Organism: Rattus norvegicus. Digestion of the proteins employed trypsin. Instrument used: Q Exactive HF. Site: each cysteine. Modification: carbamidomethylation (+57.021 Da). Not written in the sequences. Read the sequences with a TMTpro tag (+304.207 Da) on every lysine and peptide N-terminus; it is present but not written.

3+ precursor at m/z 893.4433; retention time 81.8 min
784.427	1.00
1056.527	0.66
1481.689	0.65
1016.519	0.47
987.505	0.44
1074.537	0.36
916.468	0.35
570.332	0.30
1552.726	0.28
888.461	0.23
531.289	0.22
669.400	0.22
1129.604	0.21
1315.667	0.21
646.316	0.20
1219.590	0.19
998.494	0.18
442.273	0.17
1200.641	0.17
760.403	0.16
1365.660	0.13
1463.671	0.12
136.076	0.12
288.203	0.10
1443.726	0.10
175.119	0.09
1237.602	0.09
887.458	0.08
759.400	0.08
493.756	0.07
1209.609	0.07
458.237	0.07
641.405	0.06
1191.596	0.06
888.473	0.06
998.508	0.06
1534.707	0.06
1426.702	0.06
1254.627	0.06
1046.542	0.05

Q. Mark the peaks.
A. 175.119 [y1 +R], 288.203 [y2 +L], 531.289 [y4 +NE], 646.316 [y5 +D], 759.400 [y6 +L], 887.458 [y7 +Q], 442.273 [b1 +H], 570.332 [b2 +Q], 669.400 [b3 +V], 784.427 [b4 +D], 458.237 [b5 2+ +M], 493.756 [b6 2+ +A], 998.494 [y8-NH3], 641.405 [a3], 136.076 [imm. Y]

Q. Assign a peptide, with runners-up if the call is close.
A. HQVDMASYQDAIQQLDNELR [very strong, 99%]